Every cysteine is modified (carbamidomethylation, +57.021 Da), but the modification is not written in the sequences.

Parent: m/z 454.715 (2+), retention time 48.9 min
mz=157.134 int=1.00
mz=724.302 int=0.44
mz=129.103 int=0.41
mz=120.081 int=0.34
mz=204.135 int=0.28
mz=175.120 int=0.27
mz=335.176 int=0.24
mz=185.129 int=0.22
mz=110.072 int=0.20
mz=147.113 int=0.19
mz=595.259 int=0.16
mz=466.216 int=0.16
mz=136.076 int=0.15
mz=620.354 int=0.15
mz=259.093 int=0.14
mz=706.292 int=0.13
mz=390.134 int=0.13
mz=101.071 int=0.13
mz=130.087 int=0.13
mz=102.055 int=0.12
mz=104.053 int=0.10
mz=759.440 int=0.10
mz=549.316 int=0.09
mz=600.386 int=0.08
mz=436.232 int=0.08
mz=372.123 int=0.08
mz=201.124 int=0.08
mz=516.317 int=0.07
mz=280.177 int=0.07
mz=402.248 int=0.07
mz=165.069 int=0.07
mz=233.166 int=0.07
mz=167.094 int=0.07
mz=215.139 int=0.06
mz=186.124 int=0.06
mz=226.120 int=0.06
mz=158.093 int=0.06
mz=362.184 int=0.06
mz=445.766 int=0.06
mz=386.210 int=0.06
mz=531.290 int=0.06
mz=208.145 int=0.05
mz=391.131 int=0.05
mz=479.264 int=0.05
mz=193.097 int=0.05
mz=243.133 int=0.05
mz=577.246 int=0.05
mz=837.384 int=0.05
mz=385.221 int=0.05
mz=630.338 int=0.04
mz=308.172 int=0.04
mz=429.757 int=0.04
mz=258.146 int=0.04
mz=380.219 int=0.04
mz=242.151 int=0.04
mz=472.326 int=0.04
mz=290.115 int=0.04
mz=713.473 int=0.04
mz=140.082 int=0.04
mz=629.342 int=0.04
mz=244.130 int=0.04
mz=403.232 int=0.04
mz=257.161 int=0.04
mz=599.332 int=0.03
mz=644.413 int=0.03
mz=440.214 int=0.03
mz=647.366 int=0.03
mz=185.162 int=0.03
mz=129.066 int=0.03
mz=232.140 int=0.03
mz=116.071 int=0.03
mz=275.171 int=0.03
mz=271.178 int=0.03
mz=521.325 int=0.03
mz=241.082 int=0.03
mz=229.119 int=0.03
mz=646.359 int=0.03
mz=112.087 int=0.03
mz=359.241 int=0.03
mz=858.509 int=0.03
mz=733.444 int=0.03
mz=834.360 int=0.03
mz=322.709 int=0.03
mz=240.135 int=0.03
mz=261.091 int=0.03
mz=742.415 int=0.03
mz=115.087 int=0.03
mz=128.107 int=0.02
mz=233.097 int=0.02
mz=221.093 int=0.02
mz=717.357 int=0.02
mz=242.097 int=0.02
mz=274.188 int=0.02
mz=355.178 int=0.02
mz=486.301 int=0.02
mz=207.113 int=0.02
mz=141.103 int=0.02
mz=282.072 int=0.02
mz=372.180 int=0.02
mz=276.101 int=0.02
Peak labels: 157.13 (a2), 724.30 (y6), 129.10 (y1-H2O), 204.14 (y2), 335.18 (y3), 185.13 (b2), 147.11 (y1), 595.26 (y5), 466.22 (y4), 706.29 (y6-H2O), 390.13 (internal EEM), 130.09 (y1-NH3), 102.06 (immonium E), 104.05 (immonium M), 372.12 (internal EEM-H2O), 186.12 (y2-H2O), 577.25 (y5-H2O), 837.38 (y7), 372.18 (internal LEE)
Best match: ALEEMMGK
P(correct): 0.99
Close rivals: nothing close
Chemical formula: C37H65N9O13S2
Monoisotopic mass: 907.4143 Da
Matched intensity: 47%
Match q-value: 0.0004
Measured neutral mass: 907.415 Da
Likely also present: M[Oxidation]QDLVDKLQQK/3 at m/z 454.57, with 275.17 (y2), 276.10 (b2), 391.13 (b3), 403.23 (y3), 516.32 (y4), 644.41 (y5), 759.44 (y6), 858.51 (y7)

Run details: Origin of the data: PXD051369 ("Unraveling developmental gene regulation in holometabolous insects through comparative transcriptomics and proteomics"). The biological source of the sample is Bombyx mori. Conditions of this sample: material: whole animal; time: pupa, day 3 post-pupation; stage: pupa. The proteins were cleaved with trypsin. Acquired on Orbitrap Exploris 480 with HCD.